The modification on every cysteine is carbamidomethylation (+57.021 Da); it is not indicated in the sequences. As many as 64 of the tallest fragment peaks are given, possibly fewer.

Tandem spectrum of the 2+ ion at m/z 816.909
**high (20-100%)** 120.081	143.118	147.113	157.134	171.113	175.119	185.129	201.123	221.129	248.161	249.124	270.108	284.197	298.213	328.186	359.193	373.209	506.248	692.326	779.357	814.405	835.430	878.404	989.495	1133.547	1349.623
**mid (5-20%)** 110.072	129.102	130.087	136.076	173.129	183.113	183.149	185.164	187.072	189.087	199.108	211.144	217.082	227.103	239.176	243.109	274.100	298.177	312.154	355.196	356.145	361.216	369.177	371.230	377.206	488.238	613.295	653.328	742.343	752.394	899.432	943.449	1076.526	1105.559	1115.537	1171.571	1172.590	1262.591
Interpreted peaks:
147.113	y1
248.161	y2
377.206	y3
506.248	y4
692.326	y5
779.357	y6
989.495	y8
1076.526	y9
1133.547	y10
1262.591	y11
1349.623	y12
171.113	b2
284.197	b3
371.230	b4
129.102	y1-H2O
130.087	y1-NH3
359.193	y3-H2O
488.238	y4-H2O
1115.537	y10-H2O
143.118	a2
173.129	internal-LS-CO
183.113	internal-LS-H2O
183.149	internal-PL-CO
187.072	internal-EG
189.087	internal-SE-CO
201.123	internal-LS
211.144	internal-PL
217.082	internal-SE
298.177	internal-SPL
355.196	internal-GSPL
613.295	internal-PLSWE
742.343	internal-PLSWEE
Rank 1: GLLSEGSPLSWEETK
Assignment confidence: 0.99
Close rivals: none found
Mods: none | Chemical formula: C72H113N17O26 | Explained intensity: 53% | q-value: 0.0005 | Precursor neutral mass: 1631.803 Da | Cleavage: one end was not made by the enzyme

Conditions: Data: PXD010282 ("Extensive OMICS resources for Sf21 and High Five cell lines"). Organisms in this study: Spodoptera frugiperda and Trichoplusia ni. The sample: strain: Sf21; material: cells; extract: tryptic peptides, high pH reversed-phase prefractionated; method: MaxQuant Andromeda peak list, HCD FTMS. Cleavage enzyme: trypsin. These are deconvoluted peaks, so an ion of higher charge, the precursor included, can appear at its 1+ m/z.